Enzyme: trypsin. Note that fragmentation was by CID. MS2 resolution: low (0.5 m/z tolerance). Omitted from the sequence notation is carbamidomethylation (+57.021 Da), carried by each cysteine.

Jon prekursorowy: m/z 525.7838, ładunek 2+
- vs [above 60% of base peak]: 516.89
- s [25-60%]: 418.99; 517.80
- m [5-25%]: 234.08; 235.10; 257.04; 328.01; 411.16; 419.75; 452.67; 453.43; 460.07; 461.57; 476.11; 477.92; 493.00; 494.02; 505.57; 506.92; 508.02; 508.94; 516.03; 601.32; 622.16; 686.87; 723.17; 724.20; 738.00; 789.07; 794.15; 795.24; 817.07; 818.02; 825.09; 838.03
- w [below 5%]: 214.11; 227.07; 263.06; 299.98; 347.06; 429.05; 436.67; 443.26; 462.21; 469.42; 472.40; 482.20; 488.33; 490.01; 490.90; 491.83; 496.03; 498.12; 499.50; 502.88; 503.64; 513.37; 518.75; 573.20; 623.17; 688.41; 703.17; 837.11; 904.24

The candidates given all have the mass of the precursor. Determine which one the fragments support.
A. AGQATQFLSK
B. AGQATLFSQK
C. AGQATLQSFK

Answer A: AGQATQFLSK. Matched b and y ions stand at 13 for A, 10 for B and 10 for C.

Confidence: confident, 99%
Assignments: 234.08: y(2), 347.06: y(3), 494.02: y(4), 622.16: y(5), 723.17: y(6), 794.15: y(7), 461.57: y(8)^2+, 257.04: b(3), 328.01: b(4), 429.05: b(5), 817.07: b(8), 476.11: y(4)-H2O, 411.16: b(5)-H2O, 299.98: a(4), 516.89: p-H2O^2+, 623.17: y(5) iso1, 724.20: y(6) iso1, 818.02: b(8) iso1